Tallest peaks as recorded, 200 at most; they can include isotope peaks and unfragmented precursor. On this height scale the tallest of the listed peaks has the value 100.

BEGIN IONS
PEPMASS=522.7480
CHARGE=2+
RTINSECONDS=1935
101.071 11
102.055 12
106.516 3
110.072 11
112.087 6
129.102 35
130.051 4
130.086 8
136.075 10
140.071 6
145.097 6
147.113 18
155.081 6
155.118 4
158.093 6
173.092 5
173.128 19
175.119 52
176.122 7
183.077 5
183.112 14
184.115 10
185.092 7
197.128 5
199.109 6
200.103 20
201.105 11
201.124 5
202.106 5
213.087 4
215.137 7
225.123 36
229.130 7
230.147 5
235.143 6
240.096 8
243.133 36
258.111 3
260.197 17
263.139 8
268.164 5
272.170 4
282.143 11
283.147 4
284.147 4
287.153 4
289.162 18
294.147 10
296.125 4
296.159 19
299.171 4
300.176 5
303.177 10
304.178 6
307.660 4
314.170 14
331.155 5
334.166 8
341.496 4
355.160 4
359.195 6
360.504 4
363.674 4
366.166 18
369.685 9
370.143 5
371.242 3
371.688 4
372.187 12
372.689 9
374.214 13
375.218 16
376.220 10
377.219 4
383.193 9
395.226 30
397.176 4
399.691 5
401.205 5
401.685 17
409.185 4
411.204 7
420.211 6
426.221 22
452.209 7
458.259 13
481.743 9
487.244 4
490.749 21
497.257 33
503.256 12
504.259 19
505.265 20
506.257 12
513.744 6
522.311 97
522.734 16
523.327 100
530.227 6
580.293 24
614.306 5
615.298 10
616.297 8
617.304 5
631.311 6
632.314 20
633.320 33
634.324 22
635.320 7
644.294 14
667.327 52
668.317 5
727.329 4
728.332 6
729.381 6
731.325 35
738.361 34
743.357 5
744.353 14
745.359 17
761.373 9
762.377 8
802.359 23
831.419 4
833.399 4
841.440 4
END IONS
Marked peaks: 110.07 [imm(H)], 112.09 [imm(R-NH3)], 158.09 [y1-NH3], 175.12 [y1], 176.12 [y1 M+1], 215.14 [a2], 225.12 [b2-H2O], 243.13 [b2], 289.16 [y2], 296.16 [b3-H2O], 314.17 [b3], 334.17 [y6-CH4SO^2+], 366.17 [y6^2+], 369.69 [y7-CH4SO^2+], 383.19 [b4-H2O], 401.21 [b4], 401.69 [y7^2+], 420.21 [y8-CH4SO^2+], 426.22 [y3], 452.21 [y8^2+], 490.75 [parent-CH4SO^2+], 497.26 [y4], 513.74 [parent-H2O^2+], 530.23 [b5-H2O], 580.29 [y5-CH4SO], 644.29 [y5], 667.33 [y6-CH4SO], 731.33 [y6], 738.36 [y7-CH4SO], 802.36 [y7]
Top hit: [Formyl]-ITASM[Oxidation]AHNR
P(correct): 90%
Mods: formylation on the N-terminus and oxidation on M5
Formula: C41H69N15O15S
Monoisotopic mass: 1043.4818 Da
Share of listed intensity explained: 36%
Protein match: Band 3 anion transport protein (Slc4a1, P04919)
Protein positions: 309-317
Protein's organism: Mus musculus
Precursor neutral mass: 1043.481 Da

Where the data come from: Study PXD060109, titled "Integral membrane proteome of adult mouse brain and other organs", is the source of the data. Taxonomy: Mus musculus. Conditions of this sample: genotype: wild type; material: heart; extract: integral membrane fraction (carbonate-extracted); time: adult. The protease here was trypsin.